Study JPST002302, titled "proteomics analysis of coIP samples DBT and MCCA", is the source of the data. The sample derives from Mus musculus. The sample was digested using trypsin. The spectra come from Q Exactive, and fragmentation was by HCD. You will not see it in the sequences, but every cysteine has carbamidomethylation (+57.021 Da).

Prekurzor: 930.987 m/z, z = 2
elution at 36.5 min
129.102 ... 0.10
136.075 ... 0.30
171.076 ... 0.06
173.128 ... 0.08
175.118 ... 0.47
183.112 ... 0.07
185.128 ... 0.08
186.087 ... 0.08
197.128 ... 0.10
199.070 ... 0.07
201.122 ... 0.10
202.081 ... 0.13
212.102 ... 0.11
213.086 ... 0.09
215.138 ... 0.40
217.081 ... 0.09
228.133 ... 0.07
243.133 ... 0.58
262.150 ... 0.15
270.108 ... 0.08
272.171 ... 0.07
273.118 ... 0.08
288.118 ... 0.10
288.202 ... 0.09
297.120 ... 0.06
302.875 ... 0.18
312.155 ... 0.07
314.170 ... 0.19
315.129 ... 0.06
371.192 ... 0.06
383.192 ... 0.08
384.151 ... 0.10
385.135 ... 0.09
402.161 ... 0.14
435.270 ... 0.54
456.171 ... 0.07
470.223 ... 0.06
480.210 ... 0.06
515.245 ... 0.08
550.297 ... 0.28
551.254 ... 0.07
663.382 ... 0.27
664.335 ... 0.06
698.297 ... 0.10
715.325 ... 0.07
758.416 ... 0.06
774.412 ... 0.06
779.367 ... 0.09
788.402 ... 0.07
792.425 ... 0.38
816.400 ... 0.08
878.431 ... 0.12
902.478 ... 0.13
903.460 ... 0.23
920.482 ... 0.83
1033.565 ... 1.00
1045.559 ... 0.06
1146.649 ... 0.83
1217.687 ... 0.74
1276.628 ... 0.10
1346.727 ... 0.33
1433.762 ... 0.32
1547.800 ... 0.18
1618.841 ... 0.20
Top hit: LEANSEALIQEIDFLR - 99%
Mods: none
Formula: C82H133N21O28
Calculated monoisotopic mass: 1859.9629 Da
Explained intensity: 77%
Bond coverage: 14 of 15
Neutral mass: 1859.959 Da
Peptide ends: one end was not made by the enzyme
Peaks accounted for:
mz,ion
175.118,y1
185.128,internal AL
186.087,internal AN
199.070,internal SE-H2O
202.081,internal NS
215.138,a2
217.081,internal SE
243.133,b2
270.108,internal SEA-H2O
273.118,internal ANS
288.118,internal SEA
288.202,y2
297.120,internal EAN-H2O
314.170,b3
315.129,internal EAN
371.192,internal IQE
402.161,internal EANS
435.270,y3
515.245,b5
550.297,y4
663.382,y5
698.297,b7-NH3
715.325,b7
774.412,y13++
792.425,y6
902.478,y7-H2O
903.460,y7-NH3
920.482,y7
1033.565,y8
1146.649,y9
1217.687,y10
1346.727,y11
1433.762,y12
1547.800,y13
1618.841,y14